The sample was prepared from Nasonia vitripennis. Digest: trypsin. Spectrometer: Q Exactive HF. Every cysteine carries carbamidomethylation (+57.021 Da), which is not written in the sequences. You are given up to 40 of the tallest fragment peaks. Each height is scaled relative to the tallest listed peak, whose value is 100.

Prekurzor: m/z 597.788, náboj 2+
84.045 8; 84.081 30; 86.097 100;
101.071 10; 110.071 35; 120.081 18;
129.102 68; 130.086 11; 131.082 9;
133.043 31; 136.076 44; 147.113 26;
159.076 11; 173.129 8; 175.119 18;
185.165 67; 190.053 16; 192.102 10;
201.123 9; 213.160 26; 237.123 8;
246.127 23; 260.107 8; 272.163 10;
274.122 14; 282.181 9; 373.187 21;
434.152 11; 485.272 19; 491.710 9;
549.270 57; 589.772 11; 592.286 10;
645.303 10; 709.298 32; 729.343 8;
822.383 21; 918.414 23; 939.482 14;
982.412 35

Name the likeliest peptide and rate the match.
1) IVCLCPGM(ox)TK - 99%

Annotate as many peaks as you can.
147.113,y1
549.270,y5
709.298,y6
822.383,y7
982.412,y8
491.710,y8^2+
213.160,b2
373.187,b3
129.102,y1-18
130.086,y1-17
485.272,y5-64
645.303,y6-64
918.414,y8-64
185.165,a2
246.127,int CL-28
260.107,int VC
274.122,int CL
434.152,int CLC
84.081,K-17 immonium
86.097,L/I immonium
133.043,C(cam) immonium

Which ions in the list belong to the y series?
y1, y5, y6, y7 and y8.

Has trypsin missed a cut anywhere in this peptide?
Zero.

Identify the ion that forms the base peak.
The peak at m/z 86.097 is assigned to L/I immonium, which represents the immonium ion of leucine or isoleucine.

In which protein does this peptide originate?
15-hydroxyprostaglandin dehydrogenase [NAD(+)] (100118804, A0A7M7G465), residues 180 to 189; it is shared, with other genes numbering 1.